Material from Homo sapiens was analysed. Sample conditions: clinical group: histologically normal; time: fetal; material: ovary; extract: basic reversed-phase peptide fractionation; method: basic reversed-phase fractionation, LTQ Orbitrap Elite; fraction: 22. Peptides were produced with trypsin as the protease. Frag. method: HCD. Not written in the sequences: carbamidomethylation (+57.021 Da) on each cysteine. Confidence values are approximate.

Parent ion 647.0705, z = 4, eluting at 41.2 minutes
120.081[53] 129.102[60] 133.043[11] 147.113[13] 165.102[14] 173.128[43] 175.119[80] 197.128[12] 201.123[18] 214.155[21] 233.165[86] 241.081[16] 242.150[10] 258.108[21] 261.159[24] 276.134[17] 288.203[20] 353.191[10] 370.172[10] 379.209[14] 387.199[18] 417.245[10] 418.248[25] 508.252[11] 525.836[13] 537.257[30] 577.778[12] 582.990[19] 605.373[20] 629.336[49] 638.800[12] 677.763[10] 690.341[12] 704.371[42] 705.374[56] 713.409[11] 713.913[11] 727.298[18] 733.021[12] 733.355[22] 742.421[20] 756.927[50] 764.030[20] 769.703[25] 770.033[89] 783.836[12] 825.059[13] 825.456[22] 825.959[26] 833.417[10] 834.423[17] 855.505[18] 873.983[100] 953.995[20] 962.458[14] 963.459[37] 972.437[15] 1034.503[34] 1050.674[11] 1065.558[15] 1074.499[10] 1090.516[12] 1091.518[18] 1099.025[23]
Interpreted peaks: 873.983 y16^2+ | 233.165 a2 | 175.119 y1 | 120.081 F immonium | 756.927 y14^2+ | 629.336 y6 | 825.959 y15^2+ isotope | 261.159 b2 | 825.456 y15^2+ | 605.373 y11^2+ | 742.421 y7 | 953.995 y17^2+ | 582.990 y16^3+ | 387.199 y3 | 855.505 y8 | 1091.518 b19-NH3^2+ | 713.913 y13^2+ isotope | 133.043 C(cam) immonium | 713.409 y13^2+ | 370.172 y3-NH3
Peptide candidates: {"LFQ[Deamidated]ECCPHSTDRVVLIGGKPDR": 0.95}
Mods: deamidation on Q3; Formula: C110H177N33O35S2; Share of listed intensity explained: 42%; Source protein: Heterogeneous nuclear ribonucleoprotein K (HNRNPK, P61978); Position in protein: 180-201; Residues whose order the peaks leave open: L1-F2, Q3-C5, T10-D11, R12-V14, G17-K19, P20-D21